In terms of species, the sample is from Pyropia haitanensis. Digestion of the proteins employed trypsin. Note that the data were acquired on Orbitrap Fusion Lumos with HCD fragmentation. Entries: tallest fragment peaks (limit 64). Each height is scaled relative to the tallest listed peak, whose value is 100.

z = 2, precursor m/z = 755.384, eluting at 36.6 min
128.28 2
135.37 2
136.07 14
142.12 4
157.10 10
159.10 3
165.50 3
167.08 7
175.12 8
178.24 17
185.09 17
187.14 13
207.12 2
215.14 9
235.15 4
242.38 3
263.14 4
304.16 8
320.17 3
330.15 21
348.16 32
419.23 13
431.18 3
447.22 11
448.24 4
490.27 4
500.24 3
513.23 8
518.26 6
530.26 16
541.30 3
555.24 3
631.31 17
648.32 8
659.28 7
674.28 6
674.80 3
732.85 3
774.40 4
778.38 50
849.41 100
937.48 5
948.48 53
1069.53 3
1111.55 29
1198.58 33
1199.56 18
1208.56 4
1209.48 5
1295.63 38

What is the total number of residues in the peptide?
Residue count: 13.

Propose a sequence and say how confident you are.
{"ITPSYVAFTPEER": 0.99}

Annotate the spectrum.
136.07,Imm-Y
157.10,PS-CO internal
167.08,PS-H2O internal
175.12,y1
185.09,PS internal
187.14,a2
215.14,b2
235.15,YV-CO internal
263.14,YV internal
304.16,y2
330.15,PSY-H2O internal
348.16,PSY internal
419.23,VAFT internal
513.23,y4-NH3
518.26,PSYVA internal
530.26,y4
631.31,y5
648.32,y11++
778.38,y6
849.41,y7
948.48,y8
1111.55,y9
1198.58,y10
1295.63,y11

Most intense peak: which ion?
At m/z 849.41 the ion is y7, which denotes the last 7 residues (AFTPEER), charge 1+.